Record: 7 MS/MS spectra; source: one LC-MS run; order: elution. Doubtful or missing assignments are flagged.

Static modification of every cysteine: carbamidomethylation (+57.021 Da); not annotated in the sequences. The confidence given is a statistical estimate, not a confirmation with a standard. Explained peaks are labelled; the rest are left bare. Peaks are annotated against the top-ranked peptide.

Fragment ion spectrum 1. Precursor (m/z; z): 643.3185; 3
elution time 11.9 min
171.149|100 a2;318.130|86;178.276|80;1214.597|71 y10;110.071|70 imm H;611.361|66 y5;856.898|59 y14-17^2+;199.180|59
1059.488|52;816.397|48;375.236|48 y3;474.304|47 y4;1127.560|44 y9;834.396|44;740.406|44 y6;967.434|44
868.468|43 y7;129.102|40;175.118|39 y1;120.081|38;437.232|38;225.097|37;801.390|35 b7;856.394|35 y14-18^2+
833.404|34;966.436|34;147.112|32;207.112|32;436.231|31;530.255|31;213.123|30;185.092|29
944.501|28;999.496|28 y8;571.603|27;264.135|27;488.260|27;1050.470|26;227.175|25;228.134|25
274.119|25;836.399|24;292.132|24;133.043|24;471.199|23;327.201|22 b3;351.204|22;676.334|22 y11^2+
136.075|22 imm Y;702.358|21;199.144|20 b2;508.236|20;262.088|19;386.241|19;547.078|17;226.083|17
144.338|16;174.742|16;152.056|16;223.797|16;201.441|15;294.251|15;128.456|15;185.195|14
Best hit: VVQYSHSQMQEHVSLR
Match probability: 99%
Elemental formula: C82H130N26O26S; Order not fixed by the main ion series: Y4-S5, S14-L15

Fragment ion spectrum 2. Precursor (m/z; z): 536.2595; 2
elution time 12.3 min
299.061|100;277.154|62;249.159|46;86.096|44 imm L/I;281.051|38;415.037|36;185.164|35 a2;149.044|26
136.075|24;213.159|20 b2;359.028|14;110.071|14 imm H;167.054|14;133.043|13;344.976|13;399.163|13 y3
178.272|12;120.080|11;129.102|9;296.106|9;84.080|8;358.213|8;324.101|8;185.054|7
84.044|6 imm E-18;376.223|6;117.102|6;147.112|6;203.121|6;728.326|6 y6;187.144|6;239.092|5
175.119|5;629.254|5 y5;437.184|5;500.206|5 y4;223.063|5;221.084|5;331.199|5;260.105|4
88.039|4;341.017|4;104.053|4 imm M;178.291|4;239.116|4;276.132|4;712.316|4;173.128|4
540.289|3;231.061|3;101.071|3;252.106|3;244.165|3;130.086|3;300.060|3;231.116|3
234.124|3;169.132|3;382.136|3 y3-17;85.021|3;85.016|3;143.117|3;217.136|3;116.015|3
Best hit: VLMVETHNE
Match probability: 75%

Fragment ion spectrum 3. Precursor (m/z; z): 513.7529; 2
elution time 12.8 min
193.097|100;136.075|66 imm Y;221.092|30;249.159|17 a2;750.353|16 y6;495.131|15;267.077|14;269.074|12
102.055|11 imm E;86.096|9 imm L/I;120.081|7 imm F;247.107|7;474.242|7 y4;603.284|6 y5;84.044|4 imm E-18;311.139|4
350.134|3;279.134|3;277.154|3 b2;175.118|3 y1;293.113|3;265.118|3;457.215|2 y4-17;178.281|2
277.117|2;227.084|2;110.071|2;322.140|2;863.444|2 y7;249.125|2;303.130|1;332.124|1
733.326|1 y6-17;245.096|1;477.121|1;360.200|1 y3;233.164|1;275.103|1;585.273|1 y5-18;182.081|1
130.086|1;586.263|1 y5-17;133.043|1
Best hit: YLFENGQR
Match probability: 95%
Elemental formula: C46H67N13O14; Order not fixed by the main ion series: G6-Q7

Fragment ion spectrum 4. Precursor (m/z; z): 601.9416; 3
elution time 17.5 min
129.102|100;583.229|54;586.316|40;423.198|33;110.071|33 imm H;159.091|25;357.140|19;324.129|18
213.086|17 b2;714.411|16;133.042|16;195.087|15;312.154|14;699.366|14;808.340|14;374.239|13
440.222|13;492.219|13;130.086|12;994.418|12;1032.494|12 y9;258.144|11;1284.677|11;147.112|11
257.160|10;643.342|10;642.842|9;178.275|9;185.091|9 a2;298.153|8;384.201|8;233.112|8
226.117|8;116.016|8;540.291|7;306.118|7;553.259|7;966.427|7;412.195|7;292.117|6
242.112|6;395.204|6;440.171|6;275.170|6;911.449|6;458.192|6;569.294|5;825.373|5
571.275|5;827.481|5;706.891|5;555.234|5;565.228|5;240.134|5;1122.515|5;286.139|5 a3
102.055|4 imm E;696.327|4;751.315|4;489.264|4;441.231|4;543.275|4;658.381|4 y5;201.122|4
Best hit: DPTGTYHGDSDLQLER
Match probability: 50%

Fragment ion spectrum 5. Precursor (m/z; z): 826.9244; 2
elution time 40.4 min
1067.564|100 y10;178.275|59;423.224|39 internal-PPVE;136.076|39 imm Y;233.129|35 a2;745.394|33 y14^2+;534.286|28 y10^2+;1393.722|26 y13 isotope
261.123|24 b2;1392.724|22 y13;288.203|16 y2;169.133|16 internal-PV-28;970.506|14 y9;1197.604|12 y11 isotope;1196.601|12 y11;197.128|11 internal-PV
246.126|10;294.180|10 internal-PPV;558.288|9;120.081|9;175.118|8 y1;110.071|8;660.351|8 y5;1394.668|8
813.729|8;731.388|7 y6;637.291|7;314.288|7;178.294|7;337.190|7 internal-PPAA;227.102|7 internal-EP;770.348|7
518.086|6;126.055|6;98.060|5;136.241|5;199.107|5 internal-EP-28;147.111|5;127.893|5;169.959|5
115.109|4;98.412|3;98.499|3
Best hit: YPPVEPPAAAWGEIR
Match probability: 99%
Elemental formula: C78H113N19O21; Order not fixed by the main ion series: P3-V4, P7-A9, W11-E13

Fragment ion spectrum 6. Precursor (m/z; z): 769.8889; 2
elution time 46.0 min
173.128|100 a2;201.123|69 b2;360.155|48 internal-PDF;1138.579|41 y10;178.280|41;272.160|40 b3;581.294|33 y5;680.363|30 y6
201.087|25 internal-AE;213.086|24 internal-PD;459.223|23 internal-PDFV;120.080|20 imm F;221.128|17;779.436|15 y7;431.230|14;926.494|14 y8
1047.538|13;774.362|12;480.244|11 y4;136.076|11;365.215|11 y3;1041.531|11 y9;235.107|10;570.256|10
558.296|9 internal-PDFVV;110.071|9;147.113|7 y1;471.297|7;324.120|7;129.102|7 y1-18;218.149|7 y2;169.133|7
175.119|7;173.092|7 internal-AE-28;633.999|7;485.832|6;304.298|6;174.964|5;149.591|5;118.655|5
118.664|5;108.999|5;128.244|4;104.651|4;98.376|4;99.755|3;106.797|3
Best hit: SLAEPDFVVTDFAK
Match probability: 99%
Elemental formula: C71H107N15O23; Order not fixed by the main ion series: S1-L2

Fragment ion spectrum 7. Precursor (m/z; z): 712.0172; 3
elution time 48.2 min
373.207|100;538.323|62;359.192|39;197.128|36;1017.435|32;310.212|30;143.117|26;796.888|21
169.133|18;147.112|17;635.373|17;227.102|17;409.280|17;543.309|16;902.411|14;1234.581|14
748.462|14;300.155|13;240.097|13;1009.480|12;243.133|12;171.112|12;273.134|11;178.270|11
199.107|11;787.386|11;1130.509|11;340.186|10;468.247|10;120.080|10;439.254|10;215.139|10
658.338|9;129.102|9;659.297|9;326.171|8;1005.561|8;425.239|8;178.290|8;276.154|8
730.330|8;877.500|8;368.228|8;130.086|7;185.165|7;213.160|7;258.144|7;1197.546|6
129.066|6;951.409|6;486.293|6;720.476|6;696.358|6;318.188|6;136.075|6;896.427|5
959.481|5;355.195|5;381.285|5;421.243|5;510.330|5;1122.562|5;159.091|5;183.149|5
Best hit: not identified

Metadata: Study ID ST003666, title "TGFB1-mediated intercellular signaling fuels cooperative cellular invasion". The specimen is from Homo sapiens. Sample conditions: material: conditioned medium; strain: follower subpopulation. enzyme=trypsin. Run on Thermo Orbitrap Fusion Lumos Tribrid, fragmented with HCD.